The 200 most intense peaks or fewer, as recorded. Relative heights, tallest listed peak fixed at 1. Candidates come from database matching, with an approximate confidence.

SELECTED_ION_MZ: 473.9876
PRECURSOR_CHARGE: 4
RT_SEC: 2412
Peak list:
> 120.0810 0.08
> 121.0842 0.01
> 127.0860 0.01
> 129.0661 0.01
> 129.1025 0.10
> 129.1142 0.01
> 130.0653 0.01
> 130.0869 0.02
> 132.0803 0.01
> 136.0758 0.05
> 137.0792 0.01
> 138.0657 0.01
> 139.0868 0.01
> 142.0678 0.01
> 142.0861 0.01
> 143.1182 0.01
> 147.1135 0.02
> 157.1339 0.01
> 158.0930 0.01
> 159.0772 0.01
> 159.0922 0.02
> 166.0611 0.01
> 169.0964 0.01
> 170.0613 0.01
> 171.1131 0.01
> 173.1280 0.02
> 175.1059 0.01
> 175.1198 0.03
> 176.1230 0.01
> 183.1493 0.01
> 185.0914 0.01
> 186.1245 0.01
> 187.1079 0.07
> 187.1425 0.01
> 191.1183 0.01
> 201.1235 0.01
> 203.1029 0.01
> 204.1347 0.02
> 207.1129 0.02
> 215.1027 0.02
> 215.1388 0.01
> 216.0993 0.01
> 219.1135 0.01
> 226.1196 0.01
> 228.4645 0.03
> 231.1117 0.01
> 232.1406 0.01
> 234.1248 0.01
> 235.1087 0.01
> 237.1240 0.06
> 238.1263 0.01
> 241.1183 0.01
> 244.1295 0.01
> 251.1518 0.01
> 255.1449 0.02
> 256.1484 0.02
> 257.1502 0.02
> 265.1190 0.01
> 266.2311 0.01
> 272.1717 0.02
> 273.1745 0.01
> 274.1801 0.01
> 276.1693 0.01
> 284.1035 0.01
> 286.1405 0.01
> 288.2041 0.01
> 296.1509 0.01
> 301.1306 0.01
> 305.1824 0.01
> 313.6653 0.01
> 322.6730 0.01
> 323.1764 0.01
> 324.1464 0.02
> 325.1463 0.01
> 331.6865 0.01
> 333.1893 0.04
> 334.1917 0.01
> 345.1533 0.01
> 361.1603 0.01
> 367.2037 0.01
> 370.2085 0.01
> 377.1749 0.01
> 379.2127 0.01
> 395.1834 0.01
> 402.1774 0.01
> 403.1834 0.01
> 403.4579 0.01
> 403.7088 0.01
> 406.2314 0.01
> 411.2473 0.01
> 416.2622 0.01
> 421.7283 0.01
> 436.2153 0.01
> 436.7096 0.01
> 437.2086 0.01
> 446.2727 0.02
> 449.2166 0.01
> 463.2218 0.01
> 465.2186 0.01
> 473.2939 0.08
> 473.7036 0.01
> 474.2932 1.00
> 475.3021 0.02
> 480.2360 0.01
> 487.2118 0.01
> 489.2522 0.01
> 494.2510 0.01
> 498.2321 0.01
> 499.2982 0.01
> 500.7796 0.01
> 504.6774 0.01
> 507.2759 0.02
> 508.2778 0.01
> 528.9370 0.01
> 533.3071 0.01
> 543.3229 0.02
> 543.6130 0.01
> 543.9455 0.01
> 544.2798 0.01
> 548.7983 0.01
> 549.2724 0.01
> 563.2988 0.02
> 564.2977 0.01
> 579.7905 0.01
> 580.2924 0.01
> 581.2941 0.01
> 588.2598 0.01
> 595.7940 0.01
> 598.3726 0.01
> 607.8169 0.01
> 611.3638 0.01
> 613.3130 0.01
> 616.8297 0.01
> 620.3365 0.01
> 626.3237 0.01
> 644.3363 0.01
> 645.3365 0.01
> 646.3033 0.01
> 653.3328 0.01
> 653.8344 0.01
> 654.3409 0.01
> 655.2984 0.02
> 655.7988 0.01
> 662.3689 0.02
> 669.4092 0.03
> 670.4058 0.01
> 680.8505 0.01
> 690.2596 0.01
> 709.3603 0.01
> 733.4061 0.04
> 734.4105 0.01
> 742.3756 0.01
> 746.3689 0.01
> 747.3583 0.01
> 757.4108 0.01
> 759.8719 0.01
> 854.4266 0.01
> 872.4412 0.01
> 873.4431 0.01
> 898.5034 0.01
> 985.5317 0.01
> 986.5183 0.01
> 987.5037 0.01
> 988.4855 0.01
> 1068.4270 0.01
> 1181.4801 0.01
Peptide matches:
1. TYHWASFKDIHTTTGK (99%)
Chemical formula: C87H125N23O25 | Explained intensity: 24% | Bonds covered: 12 of 15 | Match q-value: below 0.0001 | Protein: Phosphatidylserine synthase 1 (PTDSS1, P48651) | Position in protein: 244-259 | Neutral mass: 1891.921 Da | Order not shown by the fragments: T1-Y2, A5-F7
Fragment assignments: 120.0810 imm F, 121.0842 imm F iso1, 129.1025 y1-H2O, 130.0869 y1-NH3, 136.0758 imm Y, 137.0792 imm Y iso1, 147.1135 y1, 159.0922 imm W, 186.1245 y2-H2O, 187.1079 y2-NH3, 204.1347 y2, 237.1240 a2, 238.1263 a2 iso1, 265.1190 b2, 305.1824 y3, 313.6653 y6-H2O++, 322.6730 y6++, 323.1764 y6++ iso1, 345.1533 internal-WAS, 370.2085 y7-H2O++, 379.2127 y7++, 395.1834 internal-HWA, 402.1774 b3, 403.1834 b3 iso1, 406.2314 y4, 487.2118 internal-YHW, 500.7796 y9++, 507.2759 y5, 508.2778 y5 iso1, 543.6130 y14+++, 543.9455 y14+++ iso1, 544.2798 y14+++ iso2, 588.2598 b4, 626.3237 y6-H2O, 644.3363 y6, 645.3365 y6 iso1, 653.3328 y12++, 653.8344 y12++ iso1, 654.3409 y12++ iso2, 757.4108 y7, 854.4266 y8-H2O, 872.4412 y8, 873.4431 y8 iso1

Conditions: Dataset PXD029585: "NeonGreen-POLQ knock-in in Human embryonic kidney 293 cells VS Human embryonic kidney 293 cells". Origin (species): Homo sapiens. Sample details: strain: HEK-293T; material: nuclear extract; extract: mNeonGreen-Trap immunoprecipitation. Proteolysis: trypsin. MS2 spectra: HCD, acquired on Orbitrap Exploris 480.